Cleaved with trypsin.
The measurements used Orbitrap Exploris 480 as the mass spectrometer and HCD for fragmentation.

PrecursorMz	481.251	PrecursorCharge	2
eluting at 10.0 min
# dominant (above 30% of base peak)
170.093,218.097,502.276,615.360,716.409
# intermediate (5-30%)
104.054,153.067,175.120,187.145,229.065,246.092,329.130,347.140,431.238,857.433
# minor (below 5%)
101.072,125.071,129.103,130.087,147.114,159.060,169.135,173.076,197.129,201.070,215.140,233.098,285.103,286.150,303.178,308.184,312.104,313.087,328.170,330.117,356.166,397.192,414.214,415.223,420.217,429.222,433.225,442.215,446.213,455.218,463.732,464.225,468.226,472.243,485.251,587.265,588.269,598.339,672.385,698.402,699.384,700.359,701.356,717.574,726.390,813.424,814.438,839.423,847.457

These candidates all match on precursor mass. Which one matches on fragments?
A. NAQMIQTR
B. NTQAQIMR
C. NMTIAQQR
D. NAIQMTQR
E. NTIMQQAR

(C)
The counts of b and y ions that match are 2 for A, 2 for B, 10 for C, 3 for D and 3 for E.

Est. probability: 99%
Fragment assignments: 101.072 [imm Q], 104.054 [imm M], 175.120 [y1+], 187.145 [internal-TI-CO], 197.129 [internal-TI-H2O], 215.140 [internal-TI], 218.097 [a2+], 229.065 [b2-NH3+], 233.098 [internal-MT], 246.092 [b2+], 286.150 [y2-NH3+], 303.178 [y2+], 308.184 [y5++], 329.130 [b3-H2O+], 330.117 [b3-NH3+], 347.140 [b3+], 414.214 [y3-NH3+], 415.223 [y7-H2O++], 431.238 [y3+], 442.215 [b4-H2O+], 472.243 [parent-H2O++], 485.251 [y4-NH3+], 502.276 [y4+], 598.339 [y5-NH3+], 615.360 [y5+], 698.402 [y6-H2O+], 699.384 [y6-NH3+], 716.409 [y6+], 847.457 [y7+]